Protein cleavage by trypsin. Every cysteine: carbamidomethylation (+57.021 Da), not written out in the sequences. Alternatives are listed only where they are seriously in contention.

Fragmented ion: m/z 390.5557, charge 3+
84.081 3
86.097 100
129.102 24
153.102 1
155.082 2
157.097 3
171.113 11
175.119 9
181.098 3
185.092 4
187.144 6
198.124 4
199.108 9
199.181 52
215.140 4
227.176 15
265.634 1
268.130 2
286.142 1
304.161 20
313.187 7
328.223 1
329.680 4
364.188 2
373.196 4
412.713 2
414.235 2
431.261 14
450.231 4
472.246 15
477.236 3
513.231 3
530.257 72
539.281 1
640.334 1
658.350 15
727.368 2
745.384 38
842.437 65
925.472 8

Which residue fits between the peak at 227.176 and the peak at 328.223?
Taking the difference yields 101.047, in agreement with threonine (T), residue mass 101.048.

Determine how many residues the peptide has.
10 residues in total.

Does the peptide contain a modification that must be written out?
Nope.

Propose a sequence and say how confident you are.
IITPSKPEER
Probability correct: 0.99

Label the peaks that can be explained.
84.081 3 imm K-NH3
86.097 100 imm L/I
129.102 24 n/a
153.102 1 n/a
155.082 2 n/a
157.097 3 internal PS-CO
171.113 11 internal TP-CO
175.119 9 y_1+
181.098 3 internal TP-H2O
185.092 4 internal PS
187.144 6 internal IT-CO
198.124 4 n/a
199.108 9 internal TP
199.181 52 a_2+
215.140 4 internal IT
227.176 15 b_2+
265.634 1 y_4++
268.130 2 internal TPS-H2O
286.142 1 internal TPS
304.161 20 y_2+
313.187 7 internal PSK
328.223 1 b_3+
329.680 4 y_5++
364.188 2 y_6-H2O++
373.196 4 y_6++
412.713 2 y_7-H2O++
414.235 2 internal TPSK
431.261 14 n/a
450.231 4 n/a
472.246 15 y_8++
477.236 3 n/a
513.231 3 y_4-NH3+
530.257 72 y_4+
539.281 1 internal PSKPE
640.334 1 n/a
658.350 15 y_5+
727.368 2 y_6-H2O+
745.384 38 y_6+
842.437 65 y_7+
925.472 8 y_8-H2O+

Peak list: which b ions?
b2 and b3.

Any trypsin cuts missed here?
The peptide contains none.

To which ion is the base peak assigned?
The peak at m/z 86.097 comes from imm L/I, that is, the immonium ion of leucine or isoleucine.